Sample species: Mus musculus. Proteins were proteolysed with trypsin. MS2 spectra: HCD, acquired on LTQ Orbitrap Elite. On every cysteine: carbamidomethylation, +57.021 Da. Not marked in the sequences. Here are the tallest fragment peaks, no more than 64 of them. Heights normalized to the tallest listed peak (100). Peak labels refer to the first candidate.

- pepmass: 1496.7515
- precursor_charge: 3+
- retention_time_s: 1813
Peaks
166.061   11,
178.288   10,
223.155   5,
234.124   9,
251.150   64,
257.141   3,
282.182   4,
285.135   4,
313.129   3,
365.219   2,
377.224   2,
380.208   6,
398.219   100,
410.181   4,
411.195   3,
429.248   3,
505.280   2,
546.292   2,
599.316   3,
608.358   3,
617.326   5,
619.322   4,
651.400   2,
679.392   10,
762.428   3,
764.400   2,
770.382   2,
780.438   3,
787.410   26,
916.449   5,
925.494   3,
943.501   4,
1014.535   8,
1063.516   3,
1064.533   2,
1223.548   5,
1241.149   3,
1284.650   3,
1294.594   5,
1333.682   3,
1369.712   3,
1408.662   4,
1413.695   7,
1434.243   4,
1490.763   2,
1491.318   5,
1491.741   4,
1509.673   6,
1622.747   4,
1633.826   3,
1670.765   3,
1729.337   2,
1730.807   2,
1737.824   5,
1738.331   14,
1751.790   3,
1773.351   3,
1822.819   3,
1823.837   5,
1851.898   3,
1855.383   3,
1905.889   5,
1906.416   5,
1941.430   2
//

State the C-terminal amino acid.
K, lysine.

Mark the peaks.
377.22 (y3 +MVK), 505.28 (y4 +Q), 619.32 (y5 +N), 787.41 (y7 +PA), 916.45 (y8 +E), 1063.52 (y9 +F), 1223.55 (y10 +C), 1294.59 (y11 +A), 1408.66 (y12 +N), 1509.67 (y13 +T), 1622.75 (y14 +I), 1751.79 (y15 +E), 1822.82 (y16 +A), 1737.82 (y31²⁺), 1773.35 (y32²⁺ +A), 251.15 (b2 +IH), 398.22 (b3 +F), 608.36 (b5 +PL), 679.39 (b6 +A), 780.44 (b7 +T), 943.50 (b8 +Y), 1014.54 (b9 +A), 1333.68 (b24²⁺), 770.38 (y7-NH3), 1729.34 (y31-NH3²⁺), 380.21 (b3-H2O), 762.43 (b7-H2O), 925.49 (b8-H2O), 223.16 (a2), 1490.76 (precursor-H2O³⁺), 257.14 (HF-CO internal), 282.18 (PLA internal), 285.14 (HF internal), 411.20 (PANQ internal), 429.25 (FPLA internal), 546.29 (PLATY internal), 617.33 (PLATYA internal), 1738.33 (y31²⁺ isotope), 1823.84 (y16 isotope)

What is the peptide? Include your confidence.
IHFPLATYAPVISAEKAYHEQLSVAEITNACFEPANQMVK (99%)

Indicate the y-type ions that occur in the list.
y3, y4, y5, y7, y8, y9, y10, y11, y12, y13, y14, y15, y16, y31 and y32.

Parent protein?
Tubulin alpha-1A chain (Tuba1a, P68369), residues 265 to 304 (not unique: other genes encoding it, 4).

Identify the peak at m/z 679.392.
m/z 679.392 represents b6, namely the first 6 residues (IHFPLA), charge 1+.